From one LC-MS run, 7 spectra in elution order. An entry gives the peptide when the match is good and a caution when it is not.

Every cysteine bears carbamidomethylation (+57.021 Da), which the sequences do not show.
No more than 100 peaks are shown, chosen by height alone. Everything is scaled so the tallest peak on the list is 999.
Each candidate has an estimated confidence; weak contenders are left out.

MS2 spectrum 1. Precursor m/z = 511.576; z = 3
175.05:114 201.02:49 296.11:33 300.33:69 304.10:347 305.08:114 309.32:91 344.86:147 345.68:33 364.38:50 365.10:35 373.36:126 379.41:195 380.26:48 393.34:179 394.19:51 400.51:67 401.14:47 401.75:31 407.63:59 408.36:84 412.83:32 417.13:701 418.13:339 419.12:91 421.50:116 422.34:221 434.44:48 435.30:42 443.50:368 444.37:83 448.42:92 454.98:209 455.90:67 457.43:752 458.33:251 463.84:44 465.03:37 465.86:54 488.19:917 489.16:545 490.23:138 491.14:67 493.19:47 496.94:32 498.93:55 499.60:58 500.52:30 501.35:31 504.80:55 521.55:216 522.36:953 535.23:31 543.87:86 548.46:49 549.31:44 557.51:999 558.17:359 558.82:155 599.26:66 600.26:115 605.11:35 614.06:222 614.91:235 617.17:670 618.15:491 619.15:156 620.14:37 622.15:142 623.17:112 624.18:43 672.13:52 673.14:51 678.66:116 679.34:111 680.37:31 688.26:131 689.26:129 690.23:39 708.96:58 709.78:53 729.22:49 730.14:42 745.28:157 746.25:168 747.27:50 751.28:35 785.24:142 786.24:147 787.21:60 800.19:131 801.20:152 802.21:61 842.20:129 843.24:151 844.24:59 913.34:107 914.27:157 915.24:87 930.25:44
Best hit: TGQRSSQPEQEER with an M+1 precursor
Confidence: possible
Peak identities: 617.17 -> b6, 304.10 -> y2, 745.28 -> b7, 842.20 -> b8, 373.36 -> b7++, 421.50 -> b8++, 175.05 -> y1, 679.34 -> b12++, 309.32 -> b6++

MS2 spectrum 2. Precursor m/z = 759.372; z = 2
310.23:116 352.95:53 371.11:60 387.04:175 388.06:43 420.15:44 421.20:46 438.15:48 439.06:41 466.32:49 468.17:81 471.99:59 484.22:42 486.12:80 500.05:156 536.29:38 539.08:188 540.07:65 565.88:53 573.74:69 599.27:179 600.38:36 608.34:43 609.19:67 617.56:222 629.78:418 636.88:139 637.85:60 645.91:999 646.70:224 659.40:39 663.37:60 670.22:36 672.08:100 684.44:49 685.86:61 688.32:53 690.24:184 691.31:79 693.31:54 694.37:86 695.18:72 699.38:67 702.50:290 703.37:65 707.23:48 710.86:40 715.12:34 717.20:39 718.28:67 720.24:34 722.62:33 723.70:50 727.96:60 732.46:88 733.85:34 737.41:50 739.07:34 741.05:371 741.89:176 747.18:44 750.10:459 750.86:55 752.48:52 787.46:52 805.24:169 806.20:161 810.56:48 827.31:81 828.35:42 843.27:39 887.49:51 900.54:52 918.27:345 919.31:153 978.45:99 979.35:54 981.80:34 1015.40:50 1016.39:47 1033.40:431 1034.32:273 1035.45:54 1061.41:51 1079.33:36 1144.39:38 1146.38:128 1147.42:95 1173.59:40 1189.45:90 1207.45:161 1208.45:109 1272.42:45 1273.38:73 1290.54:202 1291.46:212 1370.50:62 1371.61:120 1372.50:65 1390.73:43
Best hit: LLGSLDIDHN[+0.9840]QYK with an M+1 precursor
Confidence: probable
Calculated mass: 1515.7569 Da
Peak identities: 645.91 -> y11++, 750.10 -> precursor-H2O++, 1033.40 -> y8, 918.27 -> y7, 702.50 -> y12++, 1034.32 -> y8 iso1, 1290.54 -> y11, 690.24 -> y5, 599.27 -> b6, 805.24 -> y6, 1207.45 -> b11, 919.31 -> y7 iso1, 636.88 -> y11-H2O++, 1146.38 -> y9, 310.23 -> y2, 1208.45 -> b11 iso1, 1147.42 -> y9 iso1, 1189.45 -> b11-H2O, 694.37 -> b7-H2O, 827.31 -> b8, 691.31 -> y5 iso1, 1370.50 -> b12, 371.11 -> b4, 1061.41 -> b10-H2O, 1015.40 -> y8-H2O, 438.15 -> y3, 421.20 -> y3-NH3, 1272.42 -> y11-H2O, 420.15 -> y3-H2O, 828.35 -> b8 iso1, 484.22 -> b5, 600.38 -> b6 iso1

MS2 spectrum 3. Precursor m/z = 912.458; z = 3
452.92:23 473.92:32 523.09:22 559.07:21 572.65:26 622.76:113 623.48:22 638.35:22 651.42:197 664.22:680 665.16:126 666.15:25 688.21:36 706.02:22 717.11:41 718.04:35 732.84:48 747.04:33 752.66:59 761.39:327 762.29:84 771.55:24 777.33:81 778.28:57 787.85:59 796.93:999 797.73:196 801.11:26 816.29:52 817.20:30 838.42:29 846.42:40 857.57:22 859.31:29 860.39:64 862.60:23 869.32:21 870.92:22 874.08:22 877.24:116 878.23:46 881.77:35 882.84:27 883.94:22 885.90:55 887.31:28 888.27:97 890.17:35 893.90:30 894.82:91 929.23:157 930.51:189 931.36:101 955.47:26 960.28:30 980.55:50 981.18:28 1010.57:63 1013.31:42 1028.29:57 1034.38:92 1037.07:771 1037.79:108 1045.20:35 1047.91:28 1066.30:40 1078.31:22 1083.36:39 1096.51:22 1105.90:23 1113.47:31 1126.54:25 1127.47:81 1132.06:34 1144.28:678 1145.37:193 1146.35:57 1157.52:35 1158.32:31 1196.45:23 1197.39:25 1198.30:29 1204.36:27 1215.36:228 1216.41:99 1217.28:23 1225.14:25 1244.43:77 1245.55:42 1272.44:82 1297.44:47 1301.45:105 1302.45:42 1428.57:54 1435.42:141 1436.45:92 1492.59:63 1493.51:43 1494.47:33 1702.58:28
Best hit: unidentified

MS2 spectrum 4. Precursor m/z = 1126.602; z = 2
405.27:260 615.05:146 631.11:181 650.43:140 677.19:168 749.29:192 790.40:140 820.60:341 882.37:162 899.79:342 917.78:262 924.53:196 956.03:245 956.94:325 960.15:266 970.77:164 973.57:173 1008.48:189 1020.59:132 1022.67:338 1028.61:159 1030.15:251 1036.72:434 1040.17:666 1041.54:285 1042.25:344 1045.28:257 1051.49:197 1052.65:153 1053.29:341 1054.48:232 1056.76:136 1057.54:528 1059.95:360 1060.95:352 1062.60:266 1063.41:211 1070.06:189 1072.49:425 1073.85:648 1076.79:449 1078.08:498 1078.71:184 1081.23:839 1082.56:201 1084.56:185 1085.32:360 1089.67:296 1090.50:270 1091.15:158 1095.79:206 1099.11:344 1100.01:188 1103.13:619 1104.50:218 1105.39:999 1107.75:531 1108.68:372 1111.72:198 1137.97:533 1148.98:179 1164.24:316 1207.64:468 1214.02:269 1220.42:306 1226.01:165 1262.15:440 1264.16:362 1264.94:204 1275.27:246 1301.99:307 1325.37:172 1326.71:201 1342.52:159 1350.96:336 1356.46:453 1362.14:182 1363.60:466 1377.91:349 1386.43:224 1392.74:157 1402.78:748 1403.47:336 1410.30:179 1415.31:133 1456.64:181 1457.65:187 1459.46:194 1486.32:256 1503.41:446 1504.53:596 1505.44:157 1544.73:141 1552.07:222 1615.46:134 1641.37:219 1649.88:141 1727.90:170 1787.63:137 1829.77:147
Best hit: unassigned

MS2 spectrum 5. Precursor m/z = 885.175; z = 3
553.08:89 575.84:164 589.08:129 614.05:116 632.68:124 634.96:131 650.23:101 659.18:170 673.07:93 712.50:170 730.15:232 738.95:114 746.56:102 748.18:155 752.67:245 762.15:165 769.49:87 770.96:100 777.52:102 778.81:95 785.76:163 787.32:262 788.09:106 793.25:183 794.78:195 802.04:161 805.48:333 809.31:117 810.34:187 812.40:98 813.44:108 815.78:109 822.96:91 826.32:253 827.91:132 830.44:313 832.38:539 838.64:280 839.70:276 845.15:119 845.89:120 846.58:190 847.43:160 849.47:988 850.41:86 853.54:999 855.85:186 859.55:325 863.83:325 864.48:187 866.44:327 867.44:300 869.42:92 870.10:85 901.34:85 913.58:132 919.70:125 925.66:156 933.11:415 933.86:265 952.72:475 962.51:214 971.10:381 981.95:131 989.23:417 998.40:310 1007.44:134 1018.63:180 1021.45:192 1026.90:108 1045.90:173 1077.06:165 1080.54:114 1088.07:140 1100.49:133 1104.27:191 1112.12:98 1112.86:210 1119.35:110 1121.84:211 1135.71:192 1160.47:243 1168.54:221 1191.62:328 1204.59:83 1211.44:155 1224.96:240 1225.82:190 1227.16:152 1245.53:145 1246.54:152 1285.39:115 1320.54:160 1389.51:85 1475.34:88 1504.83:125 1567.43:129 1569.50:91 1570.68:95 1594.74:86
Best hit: VRPTVLMPLWNVAGFALGAGTALLGK with an M+1 precursor
Confidence: probable
Calculated mass: 2651.4985 Da
Peak identities: 832.38 -> b15-H2O++, 933.11 -> b17++, 971.10 -> y11, 787.32 -> y9, 1224.96 -> b24++, 730.15 -> y8 or y16++, 1168.54 -> b23++, 659.18 -> y7, 1246.54 -> y14, 1007.44 -> b9, 1112.12 -> b22++, 553.08 -> b5, 1389.51 -> b12-NH3

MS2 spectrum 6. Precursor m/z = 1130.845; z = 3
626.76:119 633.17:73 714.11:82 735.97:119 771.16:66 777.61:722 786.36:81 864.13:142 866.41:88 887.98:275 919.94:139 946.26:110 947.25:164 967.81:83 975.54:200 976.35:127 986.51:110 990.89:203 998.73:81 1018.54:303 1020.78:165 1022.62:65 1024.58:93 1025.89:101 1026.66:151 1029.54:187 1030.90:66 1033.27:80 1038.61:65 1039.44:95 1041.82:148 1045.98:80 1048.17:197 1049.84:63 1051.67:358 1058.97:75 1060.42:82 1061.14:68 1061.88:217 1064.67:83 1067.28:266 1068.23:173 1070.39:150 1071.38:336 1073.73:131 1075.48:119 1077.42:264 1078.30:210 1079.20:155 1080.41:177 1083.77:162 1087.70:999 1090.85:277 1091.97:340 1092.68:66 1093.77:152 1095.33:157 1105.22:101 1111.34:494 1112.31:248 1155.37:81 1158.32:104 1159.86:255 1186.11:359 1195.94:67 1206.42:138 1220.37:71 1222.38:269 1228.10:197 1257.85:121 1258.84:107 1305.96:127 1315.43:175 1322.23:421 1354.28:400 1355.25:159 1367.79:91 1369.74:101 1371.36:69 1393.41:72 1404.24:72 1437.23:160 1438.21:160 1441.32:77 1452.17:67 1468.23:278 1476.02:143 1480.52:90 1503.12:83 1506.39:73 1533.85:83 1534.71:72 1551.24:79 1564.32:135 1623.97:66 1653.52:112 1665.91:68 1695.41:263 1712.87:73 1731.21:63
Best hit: LCGGDDDAAGQFFPEAAQVAYQMWELSAVSR with an M+1 precursor
Confidence: likely
Peak identities: 1354.28 -> b13, 1091.97 -> y19++, 1018.54 -> y18++, 1222.38 -> b23++, 975.54 -> b19++, 1315.43 -> b24++, 1355.25 -> b13 iso1, 1206.42 -> y10, 1369.74 -> y11, 1060.42 -> b11, 786.36 -> b8-H2O, 1506.39 -> b28-H2O++

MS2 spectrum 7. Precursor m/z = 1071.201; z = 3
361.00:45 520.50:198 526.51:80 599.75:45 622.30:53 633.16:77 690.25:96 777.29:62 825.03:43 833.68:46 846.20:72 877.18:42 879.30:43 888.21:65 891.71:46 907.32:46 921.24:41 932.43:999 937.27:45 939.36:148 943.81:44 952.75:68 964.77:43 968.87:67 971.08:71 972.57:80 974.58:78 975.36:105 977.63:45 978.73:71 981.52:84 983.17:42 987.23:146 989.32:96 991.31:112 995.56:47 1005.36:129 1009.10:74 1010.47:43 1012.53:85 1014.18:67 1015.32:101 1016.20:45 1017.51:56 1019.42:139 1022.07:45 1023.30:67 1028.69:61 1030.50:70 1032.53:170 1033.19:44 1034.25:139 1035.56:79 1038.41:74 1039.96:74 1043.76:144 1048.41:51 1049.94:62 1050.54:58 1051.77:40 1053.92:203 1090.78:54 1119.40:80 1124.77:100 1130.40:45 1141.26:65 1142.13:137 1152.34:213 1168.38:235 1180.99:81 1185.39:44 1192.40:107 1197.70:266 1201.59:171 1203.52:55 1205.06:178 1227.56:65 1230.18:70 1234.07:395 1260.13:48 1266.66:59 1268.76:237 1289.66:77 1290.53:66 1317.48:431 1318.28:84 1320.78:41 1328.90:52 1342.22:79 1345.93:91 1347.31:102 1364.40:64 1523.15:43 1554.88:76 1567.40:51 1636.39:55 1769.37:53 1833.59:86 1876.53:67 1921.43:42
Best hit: SVCETVLMDFDALVQAQTGLGTAAVIVMDR with an M+1 precursor
Confidence: unlikely
Alternative assignments: SVCETVLMDFDALVQ[+0.9840]AQTGLGTAAVIVMDR (unlikely); SVCETVLMDFDALVQAQ[+0.9840]TGLGTAAVIVMDR (unlikely)
Peak identities (best match): 1317.48 -> y25++, 520.50 -> y4, 1205.06 -> b23++, 1032.53 -> y10, 1005.36 -> b18++, 975.36 -> y9, 1015.32 -> y20++, 1345.93 -> b26++, 1035.56 -> b9, 1289.66 -> b25++, 1017.51 -> b9-H2O

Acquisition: The protein sample was treated with trypsin for digestion. Precursors were fragmented using CID. Fragments were measured at unit resolution, so match them within 0.5 m/z.